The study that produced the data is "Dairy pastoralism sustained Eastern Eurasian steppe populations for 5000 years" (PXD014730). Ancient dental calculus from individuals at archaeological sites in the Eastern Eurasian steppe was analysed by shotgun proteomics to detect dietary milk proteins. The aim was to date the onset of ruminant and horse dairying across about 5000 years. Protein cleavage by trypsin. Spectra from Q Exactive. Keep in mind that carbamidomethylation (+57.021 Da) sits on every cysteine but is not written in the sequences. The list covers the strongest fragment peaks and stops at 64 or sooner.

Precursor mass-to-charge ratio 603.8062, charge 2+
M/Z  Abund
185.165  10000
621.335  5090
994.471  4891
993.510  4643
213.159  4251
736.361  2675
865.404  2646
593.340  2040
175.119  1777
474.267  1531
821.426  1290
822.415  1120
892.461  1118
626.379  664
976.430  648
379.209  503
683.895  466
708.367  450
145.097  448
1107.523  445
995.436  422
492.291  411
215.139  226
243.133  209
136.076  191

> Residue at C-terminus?
That is arginine (R).

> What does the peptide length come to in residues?
It contains 10 residues.

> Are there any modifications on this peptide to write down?
Yes. Reportable: deamidation on N5.

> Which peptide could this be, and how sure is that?
VLEEN[Deamidated]FGIER
Probability: 99%

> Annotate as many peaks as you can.
175.119 y1, 185.165 a2, 213.159 b2, 215.139 int. LE-CO, 243.133 int. LE, 474.267 y4, 621.335 y5, 736.361 y6, 865.404 y7, 976.430 y8-H2O, 1107.523 y9

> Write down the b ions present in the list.
b2.

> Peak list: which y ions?
y1, y4, y5, y6, y7 and y9.

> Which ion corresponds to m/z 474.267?
The annotation at m/z 474.267 is y4, which stands for the last 4 residues (GIER), charge 1+.